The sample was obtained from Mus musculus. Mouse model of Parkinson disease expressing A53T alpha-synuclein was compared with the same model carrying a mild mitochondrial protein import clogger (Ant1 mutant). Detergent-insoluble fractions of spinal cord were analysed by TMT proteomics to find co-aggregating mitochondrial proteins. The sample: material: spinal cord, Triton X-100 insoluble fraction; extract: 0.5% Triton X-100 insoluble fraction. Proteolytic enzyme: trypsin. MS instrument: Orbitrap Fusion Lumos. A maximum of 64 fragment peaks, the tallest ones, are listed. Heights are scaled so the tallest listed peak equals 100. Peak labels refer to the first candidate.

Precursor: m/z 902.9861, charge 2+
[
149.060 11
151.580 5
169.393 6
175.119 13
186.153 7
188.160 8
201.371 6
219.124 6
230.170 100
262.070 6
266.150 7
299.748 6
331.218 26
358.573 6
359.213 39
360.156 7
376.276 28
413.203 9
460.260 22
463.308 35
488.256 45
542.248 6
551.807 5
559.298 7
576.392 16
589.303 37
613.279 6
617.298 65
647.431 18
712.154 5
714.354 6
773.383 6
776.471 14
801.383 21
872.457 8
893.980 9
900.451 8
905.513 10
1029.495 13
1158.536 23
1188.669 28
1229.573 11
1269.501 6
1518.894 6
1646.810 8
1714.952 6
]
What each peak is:
ion	m/z
y1+ +K[TMT6plex]	376.276
y2+ +S	463.308
y3+ +L	576.392
y4+ +A	647.431
y5+ +E	776.471
y6+ +E	905.513
y9+ +PSV	1188.669
b1+ +[TMT6plex]-E	359.213
b2+ +E	488.256
b3+ +E	617.298
b4+ +P	714.354
b5+ +S	801.383
b6+ +V	900.451
b7+ +E	1029.495
b8+ +E	1158.536
b9+ +A	1229.573
a1+	331.218
a2+	460.260
a3+	589.303
a6+	872.457
parent-H2O++	893.980
int(EPSV)	413.203
int(PSVEE)	542.248
int(PSVEEA)	613.279
tag ion	230.170
Likeliest peptide: [TMT6plex]-EEEPSVEEALSK[TMT6plex]
Estimated probability: 99%
Close rivals: none
Modifications: a TMT 6/10/11-plex tag on the N-terminus and a TMT 6/10/11-plex tag on K12 | Chemical formula: C72[13C]8H131N15[15N]2O29 | Calculated mass: 1803.9508 Da | Mass error: +3.8 ppm | Intensity explained: 81% | Backbone bonds with an ion: 11 of 11 | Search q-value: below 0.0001 | Protein: Beta-adducin (Add2, Q9QYB8) | Protein's organism: Mus musculus | Observed mass: 1803.958 Da | Order not shown by the fragments: none